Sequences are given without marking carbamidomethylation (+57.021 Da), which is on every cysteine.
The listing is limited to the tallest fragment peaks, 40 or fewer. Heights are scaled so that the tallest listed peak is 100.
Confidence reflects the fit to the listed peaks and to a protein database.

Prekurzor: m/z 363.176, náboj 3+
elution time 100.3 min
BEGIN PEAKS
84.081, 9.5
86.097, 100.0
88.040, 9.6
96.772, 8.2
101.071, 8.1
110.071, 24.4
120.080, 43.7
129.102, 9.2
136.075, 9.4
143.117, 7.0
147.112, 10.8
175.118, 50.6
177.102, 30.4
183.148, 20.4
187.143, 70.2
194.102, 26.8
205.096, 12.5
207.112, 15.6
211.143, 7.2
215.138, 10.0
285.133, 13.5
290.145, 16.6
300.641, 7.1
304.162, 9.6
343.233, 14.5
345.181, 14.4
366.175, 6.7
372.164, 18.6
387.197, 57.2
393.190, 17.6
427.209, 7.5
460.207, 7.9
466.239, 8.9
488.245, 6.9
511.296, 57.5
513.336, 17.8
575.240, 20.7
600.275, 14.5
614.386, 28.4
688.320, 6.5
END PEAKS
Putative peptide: SFHIDTPDR
Reliability: almost certain
PTMs: none
Chemical formula: C47H70N14O16
Calculated mass: 1086.5094 Da
Residues whose order the peaks leave open: S1-F2, I4-D5
Fragment assignments:
BEGIN PEAKS
84.081, 9.5 (unassigned)
86.097, 100.0 (imm L/I)
88.040, 9.6 (imm D)
96.772, 8.2 (unassigned)
101.071, 8.1 (unassigned)
110.071, 24.4 (imm H)
120.080, 43.7 (imm F)
129.102, 9.2 (unassigned)
136.075, 9.4 (unassigned)
143.117, 7.0 (unassigned)
147.112, 10.8 (unassigned)
175.118, 50.6 (y1)
177.102, 30.4 (unassigned)
183.148, 20.4 (unassigned)
187.143, 70.2 (unassigned)
194.102, 26.8 (y3^2)
205.096, 12.5 (unassigned)
207.112, 15.6 (a2)
211.143, 7.2 (unassigned)
215.138, 10.0 (unassigned)
285.133, 13.5 (int. FH)
290.145, 16.6 (y2)
300.641, 7.1 (b5^2)
304.162, 9.6 (unassigned)
343.233, 14.5 (unassigned)
345.181, 14.4 (unassigned)
366.175, 6.7 (int. HID)
372.164, 18.6 (b3)
387.197, 57.2 (y3)
393.190, 17.6 (unassigned)
427.209, 7.5 (y7^2)
460.207, 7.9 (unassigned)
466.239, 8.9 (unassigned)
488.245, 6.9 (y4)
511.296, 57.5 (unassigned)
513.336, 17.8 (unassigned)
575.240, 20.7 (unassigned)
600.275, 14.5 (b5)
614.386, 28.4 (unassigned)
688.320, 6.5 (unassigned)
END PEAKS

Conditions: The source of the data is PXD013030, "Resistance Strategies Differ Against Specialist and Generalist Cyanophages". Conditions of this sample: organism: Synechococcus; treatment: cyanophage infection. Enzyme: trypsin. Instrument and fragmentation method: Q Exactive, HCD.